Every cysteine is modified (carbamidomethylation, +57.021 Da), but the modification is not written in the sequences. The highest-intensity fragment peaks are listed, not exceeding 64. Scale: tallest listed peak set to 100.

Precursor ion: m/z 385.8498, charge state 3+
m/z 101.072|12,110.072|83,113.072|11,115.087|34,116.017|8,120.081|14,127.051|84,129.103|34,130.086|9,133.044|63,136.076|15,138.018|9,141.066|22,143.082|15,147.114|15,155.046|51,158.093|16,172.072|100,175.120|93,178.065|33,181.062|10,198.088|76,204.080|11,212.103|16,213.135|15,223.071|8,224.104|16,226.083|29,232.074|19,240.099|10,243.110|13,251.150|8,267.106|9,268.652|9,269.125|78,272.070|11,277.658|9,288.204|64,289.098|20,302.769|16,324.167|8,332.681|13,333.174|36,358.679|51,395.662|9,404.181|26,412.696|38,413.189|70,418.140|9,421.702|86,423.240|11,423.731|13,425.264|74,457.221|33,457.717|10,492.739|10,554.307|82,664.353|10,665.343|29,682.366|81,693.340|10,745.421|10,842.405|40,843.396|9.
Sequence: GNAACQEHLR, 99%
Mass error: +2.1 ppm; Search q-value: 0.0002
Fragment assignments: 101.072: imm. Q; 110.072: imm. H; 115.087: internal AA-CO; 133.044: imm. C(cam); 143.082: internal AA; 155.046: b2-NH3; 158.093: y1-NH3; 172.072: b2; 175.120: y1; 204.080: internal AC-CO; 213.135: y3^2; 226.083: b3-NH3; 232.074: internal AC; 243.110: b3; 251.150: internal HL; 268.652: y4-H2O^2; 277.658: y4^2; 288.204: y2; 289.098: internal CQ; 332.681: y5-H2O^2; 333.174: y5-NH3^2; 412.696: y6-H2O^2; 413.189: y6-NH3^2; 418.140: internal CQE; 421.702: y6^2; 425.264: y3; 457.221: y7^2; 492.739: y8^2; 554.307: y4; 664.353: y5-H2O; 665.343: y5-NH3; 682.366: y5; 842.405: y6

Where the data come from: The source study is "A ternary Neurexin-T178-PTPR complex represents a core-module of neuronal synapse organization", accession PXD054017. Organisms in this study: Mus musculus and Rattus norvegicus. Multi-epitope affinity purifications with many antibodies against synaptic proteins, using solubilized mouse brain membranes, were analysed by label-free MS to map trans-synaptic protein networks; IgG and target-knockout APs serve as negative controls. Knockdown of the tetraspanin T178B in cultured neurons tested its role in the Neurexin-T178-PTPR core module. Digestion protease: trypsin. The fragments were produced by HCD.